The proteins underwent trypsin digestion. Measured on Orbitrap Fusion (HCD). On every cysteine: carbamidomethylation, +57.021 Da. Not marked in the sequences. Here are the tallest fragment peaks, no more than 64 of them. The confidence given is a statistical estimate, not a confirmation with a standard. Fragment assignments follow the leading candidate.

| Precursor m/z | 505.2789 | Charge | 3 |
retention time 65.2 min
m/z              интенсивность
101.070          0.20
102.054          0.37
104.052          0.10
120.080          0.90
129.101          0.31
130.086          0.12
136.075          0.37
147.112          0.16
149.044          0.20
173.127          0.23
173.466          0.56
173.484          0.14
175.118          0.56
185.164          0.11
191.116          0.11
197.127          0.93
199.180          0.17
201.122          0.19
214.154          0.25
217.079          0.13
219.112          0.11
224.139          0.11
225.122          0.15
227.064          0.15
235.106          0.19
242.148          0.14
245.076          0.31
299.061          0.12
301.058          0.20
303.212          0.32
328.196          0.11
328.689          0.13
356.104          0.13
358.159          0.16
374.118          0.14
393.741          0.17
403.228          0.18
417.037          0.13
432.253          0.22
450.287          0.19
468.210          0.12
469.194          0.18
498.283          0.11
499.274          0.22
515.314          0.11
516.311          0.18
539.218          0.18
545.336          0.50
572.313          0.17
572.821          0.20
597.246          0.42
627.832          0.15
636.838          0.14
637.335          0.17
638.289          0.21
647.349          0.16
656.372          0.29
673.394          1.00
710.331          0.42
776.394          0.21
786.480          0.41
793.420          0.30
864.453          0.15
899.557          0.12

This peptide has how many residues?
Peptide length = 12 residues.

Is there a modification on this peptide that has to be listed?
Modifications to report: none.

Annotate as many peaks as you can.
175.118 y1, 303.212 y2, 432.253 y3, 545.336 y4, 673.394 y5, 786.480 y6, 393.741 y6++, 899.557 y7, 450.287 y7++, 572.313 y9++, 636.838 y10++, 242.148 b2, 656.372 y5-NH3, 328.196 y5-H2O++, 328.689 y5-NH3++, 627.832 y10-H2O++, 224.139 b2-H2O, 225.122 b2-NH3, 468.210 b4-H2O, 469.194 b4-NH3, 597.246 b5-H2O, 710.331 b6-H2O, 101.070 a1, 214.154 a2, 499.274 precursor-H2O+++, 217.079 int ED-CO, 227.064 int ED-H2O, 245.076 int ED, 356.104 int EDE-H2O, 358.159 int LED, 374.118 int EDE, 102.054 immonium E, 637.335 y10++ isotope

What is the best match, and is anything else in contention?
QLEDELIQLEKR
Confidence: 0.99

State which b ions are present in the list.
b2.

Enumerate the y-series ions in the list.
y1, y2, y3, y4, y5, y6, y7, y9 and y10.